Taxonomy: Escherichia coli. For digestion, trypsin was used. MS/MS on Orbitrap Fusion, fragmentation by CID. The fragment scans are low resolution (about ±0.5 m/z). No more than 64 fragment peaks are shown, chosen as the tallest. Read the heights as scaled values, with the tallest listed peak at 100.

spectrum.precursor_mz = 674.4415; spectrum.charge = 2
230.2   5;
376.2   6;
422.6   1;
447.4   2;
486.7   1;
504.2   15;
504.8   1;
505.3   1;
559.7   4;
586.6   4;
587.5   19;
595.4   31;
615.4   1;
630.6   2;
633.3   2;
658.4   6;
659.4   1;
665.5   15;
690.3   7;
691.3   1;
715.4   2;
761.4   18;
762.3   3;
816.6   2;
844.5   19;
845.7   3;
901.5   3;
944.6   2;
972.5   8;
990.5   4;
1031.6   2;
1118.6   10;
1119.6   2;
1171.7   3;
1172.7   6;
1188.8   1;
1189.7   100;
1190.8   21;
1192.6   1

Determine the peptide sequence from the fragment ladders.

Precursor record: m/z 674.4415 | charge 2+ | neutral mass 1346.868 Da.

y series read C-terminus first; origin at water plus a proton (19.018):
y1 376.2: +357.2 = K(+229.16)
y2 447.4: +71.2 = A
y3 504.2: +56.8 = G
y ion 690.3: +186.1 = a gap that fits W, or A + D, or E + G, or S + V (order open)
y ion 761.4: +71.1 = A
Remainder from the last y ion to MH+: 586.5 = K(+229.16) with the terminal +229.16

We read the b series from the N-terminus, starting from a proton (1.007):
b1 587.5: +586.5 = K(+229.16) with the terminal +229.16
b2 658.4: +70.9 = A
b3 715.4: +57.0 = G
b4 844.5: +129.1 = E
b5 901.5: +57.0 = G
b6 972.5: +71.0 = A
From the last b ion to the whole peptide (MH+ - H2O): 357.4 = K(+229.16)

matched_peptide = (+229.16)-K(+229.16)AGEGAK(+229.16); calculated_mass = 1346.849 Da.

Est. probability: 0.90
Assigned peaks: 844.5 is b4; 587.5 is b1; 761.4 is y6; 665.5 is p-H2O(2+); 504.2 is y3; 972.5 is b6; 690.3 is y5; 658.4 is b2; 376.2 is y1; 762.3 is y6 iso1; 901.5 is b5; 845.7 is b4 iso1; 944.6 is a6; 715.4 is b3; 816.6 is a4; 447.4 is y2; 691.3 is y5 iso1; 659.4 is b2 iso1